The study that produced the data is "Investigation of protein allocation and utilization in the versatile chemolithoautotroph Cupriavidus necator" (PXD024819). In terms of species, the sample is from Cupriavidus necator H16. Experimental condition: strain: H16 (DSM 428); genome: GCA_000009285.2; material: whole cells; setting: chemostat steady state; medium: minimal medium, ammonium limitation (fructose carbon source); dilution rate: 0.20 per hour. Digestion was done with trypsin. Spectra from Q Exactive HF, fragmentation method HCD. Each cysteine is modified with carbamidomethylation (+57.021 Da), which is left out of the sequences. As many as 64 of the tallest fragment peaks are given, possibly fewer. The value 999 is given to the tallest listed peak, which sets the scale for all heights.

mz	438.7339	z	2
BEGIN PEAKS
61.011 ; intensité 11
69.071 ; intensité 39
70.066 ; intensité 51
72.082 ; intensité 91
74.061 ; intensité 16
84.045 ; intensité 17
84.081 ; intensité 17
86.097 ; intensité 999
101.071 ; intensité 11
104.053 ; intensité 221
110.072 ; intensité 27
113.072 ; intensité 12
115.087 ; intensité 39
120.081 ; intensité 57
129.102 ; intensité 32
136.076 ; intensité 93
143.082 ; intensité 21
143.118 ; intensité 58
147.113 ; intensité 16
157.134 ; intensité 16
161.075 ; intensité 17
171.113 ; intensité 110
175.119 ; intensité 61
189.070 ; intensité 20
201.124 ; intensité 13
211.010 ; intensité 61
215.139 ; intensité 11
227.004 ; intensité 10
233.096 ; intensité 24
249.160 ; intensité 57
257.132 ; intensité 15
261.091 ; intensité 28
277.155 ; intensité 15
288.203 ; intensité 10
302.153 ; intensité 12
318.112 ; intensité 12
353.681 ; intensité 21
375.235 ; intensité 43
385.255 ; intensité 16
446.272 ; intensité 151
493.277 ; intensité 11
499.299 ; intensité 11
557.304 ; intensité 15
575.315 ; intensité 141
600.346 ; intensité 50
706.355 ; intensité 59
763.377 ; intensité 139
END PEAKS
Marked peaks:
175.119 y1
288.203 y2
375.235 y3
446.272 y4
575.315 y5
706.355 y6
353.681 y6^2+
763.377 y7
171.113 b2
302.153 b3
557.304 y5-18
143.118 a2
161.075 int(GM-28)
189.070 int(GM)
201.124 int(SL)
233.096 int(ME-28)
261.091 int(ME)
318.112 int(GME)
84.045 Imm-E-18
86.097 Imm-L/I
104.053 Imm-M
Rank 1: IGMEASLR
How sure: 99%
Other possibilities: none in contention
Modified residues: none
Chemical formula: C36H65N11O12S
Error: -0.3 ppm
Share of listed intensity explained: 73%
Bonds covered: 7 of 7
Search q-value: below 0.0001
Species: Cupriavidus necator